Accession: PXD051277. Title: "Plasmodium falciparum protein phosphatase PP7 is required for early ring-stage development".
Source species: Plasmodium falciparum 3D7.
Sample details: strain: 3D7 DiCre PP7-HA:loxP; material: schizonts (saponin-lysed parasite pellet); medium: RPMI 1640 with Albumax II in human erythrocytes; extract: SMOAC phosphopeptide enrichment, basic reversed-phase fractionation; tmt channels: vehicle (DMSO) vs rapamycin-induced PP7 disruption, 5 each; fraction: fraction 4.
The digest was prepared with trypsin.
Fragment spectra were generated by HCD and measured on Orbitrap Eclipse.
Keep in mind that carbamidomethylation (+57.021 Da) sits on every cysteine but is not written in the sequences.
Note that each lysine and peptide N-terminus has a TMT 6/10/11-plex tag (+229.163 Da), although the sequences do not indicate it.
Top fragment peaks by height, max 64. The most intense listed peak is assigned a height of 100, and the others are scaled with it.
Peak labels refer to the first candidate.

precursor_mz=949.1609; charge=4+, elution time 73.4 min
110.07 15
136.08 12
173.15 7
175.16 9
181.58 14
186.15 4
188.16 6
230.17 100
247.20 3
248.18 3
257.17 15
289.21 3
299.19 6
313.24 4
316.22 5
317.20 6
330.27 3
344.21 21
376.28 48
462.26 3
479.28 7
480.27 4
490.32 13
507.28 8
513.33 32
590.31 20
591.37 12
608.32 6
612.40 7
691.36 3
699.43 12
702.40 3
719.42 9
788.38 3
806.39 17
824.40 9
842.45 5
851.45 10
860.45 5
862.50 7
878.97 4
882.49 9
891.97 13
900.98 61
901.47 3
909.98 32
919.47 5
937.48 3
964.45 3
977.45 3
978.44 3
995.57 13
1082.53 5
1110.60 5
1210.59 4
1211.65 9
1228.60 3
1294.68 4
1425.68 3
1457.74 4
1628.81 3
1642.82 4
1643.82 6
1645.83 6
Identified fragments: y1 +K = 376.28; y2 +H = 513.33; y2++ = 257.17; y3 +V = 612.40; y4 +S = 699.43; y5 +Y = 862.50; b1 +S = 317.20; b2 +Y = 480.27; b3 +Q = 608.32; b2-H2O = 462.26; b3-H2O = 590.31; b7-H3PO4 = 977.45; a1 = 289.21; imm H = 110.07; imm Y = 136.08; whole tag = 230.17
Possible identities: {"SYQGS[+79.9663]QDYDDKES[+79.9663]VNS[+79.9663]SSQQYSVHK": 0.10, "SYQGS[+79.9663]QDYDDKES[+79.9663]VNSSS[+79.9663]QQYSVHK": 0.10, "SYQGS[+79.9663]QDYDDKES[+79.9663]VNSS[+79.9663]SQQYSVHK": 0.05, "SYQGS[+79.9663]QDYDDKESVNS[+79.9663]SS[+79.9663]QQYSVHK": 0.05}
Positional isomers that this scan does not fully resolve.